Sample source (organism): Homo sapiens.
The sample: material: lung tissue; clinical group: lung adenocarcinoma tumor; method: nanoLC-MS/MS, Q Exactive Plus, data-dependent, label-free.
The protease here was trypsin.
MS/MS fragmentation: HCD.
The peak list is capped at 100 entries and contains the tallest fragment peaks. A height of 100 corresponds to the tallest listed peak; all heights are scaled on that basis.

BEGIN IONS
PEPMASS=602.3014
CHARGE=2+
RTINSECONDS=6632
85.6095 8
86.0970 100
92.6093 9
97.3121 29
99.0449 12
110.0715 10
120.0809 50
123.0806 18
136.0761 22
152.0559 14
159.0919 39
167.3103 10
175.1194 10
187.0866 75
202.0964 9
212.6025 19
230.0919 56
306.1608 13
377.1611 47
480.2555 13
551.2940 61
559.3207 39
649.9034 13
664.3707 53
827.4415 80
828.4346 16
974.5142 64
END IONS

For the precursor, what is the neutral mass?
From (m/z − 1.00728) × 2 we get 1202.588 Da.

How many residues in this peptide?
It contains 9 residues.

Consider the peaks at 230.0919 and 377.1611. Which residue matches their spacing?
For a gap of 147.0692, the match is phenylalanine (F), with residue mass 147.0684.

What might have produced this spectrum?
1. [+43.0058]-WFYIASAFR - 99%

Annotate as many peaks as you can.
175.1194 y1 | 480.2555 y4 | 551.2940 y5 | 664.3707 y6 | 827.4415 y7 | 974.5142 y8 | 230.0919 b1 | 377.1611 b2 | 202.0964 a1 | 86.0970 Imm-L/I | 120.0809 Imm-F | 136.0761 Imm-Y | 159.0919 Imm-W

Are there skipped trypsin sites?
No site was missed.

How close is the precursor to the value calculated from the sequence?
Expected m/z 602.3009; deviation +0.8 ppm.

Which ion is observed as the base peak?
The annotation at m/z 86.0970 is Imm-L/I, which stands for the immonium ion of leucine or isoleucine.